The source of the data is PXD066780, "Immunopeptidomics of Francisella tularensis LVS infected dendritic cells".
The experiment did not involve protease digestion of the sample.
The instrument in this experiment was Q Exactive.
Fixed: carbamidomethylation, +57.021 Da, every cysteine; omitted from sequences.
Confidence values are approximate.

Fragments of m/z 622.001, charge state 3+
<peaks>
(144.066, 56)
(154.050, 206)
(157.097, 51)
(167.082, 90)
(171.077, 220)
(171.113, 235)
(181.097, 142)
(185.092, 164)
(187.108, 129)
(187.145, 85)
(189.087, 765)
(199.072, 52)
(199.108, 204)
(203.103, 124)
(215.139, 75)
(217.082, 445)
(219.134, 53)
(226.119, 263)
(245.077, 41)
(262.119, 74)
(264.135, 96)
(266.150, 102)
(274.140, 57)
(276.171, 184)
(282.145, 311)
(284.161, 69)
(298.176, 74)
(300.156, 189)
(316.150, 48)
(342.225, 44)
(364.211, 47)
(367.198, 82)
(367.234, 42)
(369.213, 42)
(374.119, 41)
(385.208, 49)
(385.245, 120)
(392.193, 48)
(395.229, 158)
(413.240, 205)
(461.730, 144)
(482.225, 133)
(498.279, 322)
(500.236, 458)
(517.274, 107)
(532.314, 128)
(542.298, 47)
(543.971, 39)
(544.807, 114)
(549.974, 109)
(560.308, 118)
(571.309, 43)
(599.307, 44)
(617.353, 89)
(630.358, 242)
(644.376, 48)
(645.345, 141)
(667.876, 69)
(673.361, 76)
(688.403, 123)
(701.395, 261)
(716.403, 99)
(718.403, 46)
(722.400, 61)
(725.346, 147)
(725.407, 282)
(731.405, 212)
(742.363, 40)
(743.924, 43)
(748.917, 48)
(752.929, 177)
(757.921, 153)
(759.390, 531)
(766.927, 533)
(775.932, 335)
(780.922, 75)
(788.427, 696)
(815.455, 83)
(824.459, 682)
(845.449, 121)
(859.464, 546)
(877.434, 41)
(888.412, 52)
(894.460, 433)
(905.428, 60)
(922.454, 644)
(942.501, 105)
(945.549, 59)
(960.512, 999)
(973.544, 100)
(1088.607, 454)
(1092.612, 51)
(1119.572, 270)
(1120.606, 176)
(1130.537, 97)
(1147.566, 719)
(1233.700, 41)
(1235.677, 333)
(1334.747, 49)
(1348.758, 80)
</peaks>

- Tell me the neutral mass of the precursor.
  1862.981 Da [(m/z − 1.00728) × 3].

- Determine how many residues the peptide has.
  The peptide is 18 residues long.

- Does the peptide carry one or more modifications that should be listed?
  None to report.

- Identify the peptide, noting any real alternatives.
  SEPTTLFKTASALRSSAP - confident

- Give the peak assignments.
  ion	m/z
y2 +AP	187.108
y3 +S	274.140
y5 +RS	517.274
y6 +L	630.358
y7 +A	701.395
y8 +S	788.427
y9 +A	859.464
y10 +T	960.512
y11 +K	1088.607
y11^2	544.807
y12 +F	1235.677
y13 +L	1348.758
y14^2 +T	725.407
y15^2 +T	775.932
y16^2 +P	824.459
y16^3	549.974
b2 +SE	217.082
y10-18	942.501
y14-18^2	716.403
y15-18^2	766.927
y16-18^2	815.455
b2-18	199.072
a2	189.087
int PT-28	171.113
int PT-18	181.097
int TT-18	185.092
int TL-28	187.145
int PT	199.108
int TT	203.103
int TL	215.139
int FK	276.171
int PTT-18	282.145
int PTT	300.156
int PTTL	413.240
int PTTLF	560.308
int PTTLFK	688.403